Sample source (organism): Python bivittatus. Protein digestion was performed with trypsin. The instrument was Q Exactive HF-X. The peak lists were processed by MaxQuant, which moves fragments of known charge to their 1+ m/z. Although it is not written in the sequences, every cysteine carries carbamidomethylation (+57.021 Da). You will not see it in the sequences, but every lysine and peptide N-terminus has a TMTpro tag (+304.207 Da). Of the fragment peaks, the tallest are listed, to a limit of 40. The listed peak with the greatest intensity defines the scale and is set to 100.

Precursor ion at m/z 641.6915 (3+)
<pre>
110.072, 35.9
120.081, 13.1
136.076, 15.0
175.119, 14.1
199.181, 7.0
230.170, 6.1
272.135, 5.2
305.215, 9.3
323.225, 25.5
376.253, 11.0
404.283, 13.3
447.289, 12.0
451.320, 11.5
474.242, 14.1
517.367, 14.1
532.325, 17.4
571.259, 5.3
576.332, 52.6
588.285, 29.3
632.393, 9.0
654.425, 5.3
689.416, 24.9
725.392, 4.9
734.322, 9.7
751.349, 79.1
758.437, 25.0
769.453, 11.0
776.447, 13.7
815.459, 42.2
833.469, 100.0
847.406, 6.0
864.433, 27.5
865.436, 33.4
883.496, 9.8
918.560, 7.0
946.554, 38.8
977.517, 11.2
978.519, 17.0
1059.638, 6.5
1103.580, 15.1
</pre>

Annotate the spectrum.
175.119 → y1 +R
474.242 → y4 +GQN
588.285 → y5 +N
751.349 → y6 +Y
864.433 → y7 +L
977.517 → y8 +L
376.253 → b1 +A
447.289 → b2 +A
576.332 → b3 +E
689.416 → b4 +L
776.447 → b5 +S
833.469 → b6 +G
946.554 → b7 +L
1059.638 → b8 +L
272.135 → y2-NH3
571.259 → y5-NH3
734.322 → y6-NH3
847.406 → y7-NH3
758.437 → b5-H2O
815.459 → b6-H2O
918.560 → a7
136.076 → immonium Y
305.215 → intact tag

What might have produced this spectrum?
AAELSGLLLYNGQNR
Estimated confidence: almost certain, 99%

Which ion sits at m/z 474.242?
m/z 474.242 is identified as y4, representing the last 4 residues (GQNR), charge 1+.

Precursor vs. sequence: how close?
-1.0 ppm, based on a calculated m/z of 641.6921.